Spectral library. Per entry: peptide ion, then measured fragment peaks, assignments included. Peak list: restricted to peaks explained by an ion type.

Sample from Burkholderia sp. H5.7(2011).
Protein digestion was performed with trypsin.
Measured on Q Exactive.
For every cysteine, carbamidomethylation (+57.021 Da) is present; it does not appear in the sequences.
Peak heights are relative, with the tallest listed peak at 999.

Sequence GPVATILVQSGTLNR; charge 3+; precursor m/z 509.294
127.086 258 a2
155.081 309 b2
175.118 222 y1
187.143 67 int(TI-CO)
215.138 72 int(TI)
226.154 46 a3
228.134 69 int(VQ)
254.149 79 b3
268.164 185 int(PVA)
272.134 47 y2-NH3
289.160 91 y2
315.166 50 int(VQS)
379.199 278 y7-H2O++
402.244 93 y3
408.224 87 b5-H2O
503.289 164 y4
521.309 384 b6-H2O
539.316 184 b6
560.312 488 y5
629.332 209 y6-H2O
630.322 52 y6-NH3
634.394 267 b7-H2O
647.347 999 y6
652.397 255 b7
757.390 278 y7-H2O
758.381 334 y7-NH3
775.402 598 y7
856.455 70 y8-H2O
874.467 162 y8
P(correct): 99%

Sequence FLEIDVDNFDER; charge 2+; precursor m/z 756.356
120.081 819 imm. F
175.120 171 y1
215.139 172 int(LE-CO)
225.124 51 int(LE-H2O)
233.165 999 a2
243.134 162 int(LE)
261.160 667 b2
304.162 390 y2
390.203 362 b3
419.190 52 y3
680.301 347 y5
795.327 337 y6
894.397 334 y7
1122.508 406 y9
1233.550 87 y10-H2O
1251.549 529 y10
P(correct): 99%